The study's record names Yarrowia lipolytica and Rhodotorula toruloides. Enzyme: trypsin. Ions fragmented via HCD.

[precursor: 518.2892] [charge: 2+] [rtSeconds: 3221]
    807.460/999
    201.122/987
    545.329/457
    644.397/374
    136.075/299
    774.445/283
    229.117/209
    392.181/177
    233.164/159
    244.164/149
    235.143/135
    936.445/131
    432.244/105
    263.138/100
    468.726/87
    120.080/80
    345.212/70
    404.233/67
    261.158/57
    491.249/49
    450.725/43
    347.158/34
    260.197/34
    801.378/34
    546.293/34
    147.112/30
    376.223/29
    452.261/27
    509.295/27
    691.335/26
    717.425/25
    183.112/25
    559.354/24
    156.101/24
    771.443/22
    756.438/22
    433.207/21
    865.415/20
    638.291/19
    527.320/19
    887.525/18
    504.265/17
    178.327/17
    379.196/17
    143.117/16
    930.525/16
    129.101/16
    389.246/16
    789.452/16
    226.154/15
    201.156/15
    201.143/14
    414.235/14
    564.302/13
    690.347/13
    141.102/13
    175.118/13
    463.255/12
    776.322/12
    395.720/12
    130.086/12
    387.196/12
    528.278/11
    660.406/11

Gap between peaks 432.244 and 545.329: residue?
Delta = 113.085; match: leucine or isoleucine (L/I) (residue mass 113.084).

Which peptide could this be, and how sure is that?
DIYVISTPK
ID confidence: near certain

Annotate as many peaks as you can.
147.112 (y1 +K), 244.164 (y2 +P), 345.212 (y3 +T), 432.244 (y4 +S), 545.329 (y5 +I), 644.397 (y6 +V), 807.460 (y7 +Y), 404.233 (y7++), 229.117 (b2 +DI), 392.181 (b3 +Y), 491.249 (b4 +V), 129.101 (y1-H2O), 130.086 (y1-NH3), 226.154 (y2-H2O), 414.235 (y4-H2O), 527.320 (y5-H2O), 789.452 (y7-H2O), 395.720 (y7-NH3++), 452.261 (y8-NH3++), 201.122 (a2), 463.255 (a4), 235.143 (YV-CO internal), 263.138 (YV internal), 376.223 (IYV internal), 136.075 (Imm-Y)

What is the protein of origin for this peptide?
Antiviral helicase SKI2 (YALI1_A12099g, A0A1D8N4H3, Yarrowia lipolytica), residues 451 to 459; the same sequence is also encoded elsewhere (other genes: 6).

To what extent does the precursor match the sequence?
With a calculated m/z of 518.2897, the error comes to -0.9 ppm.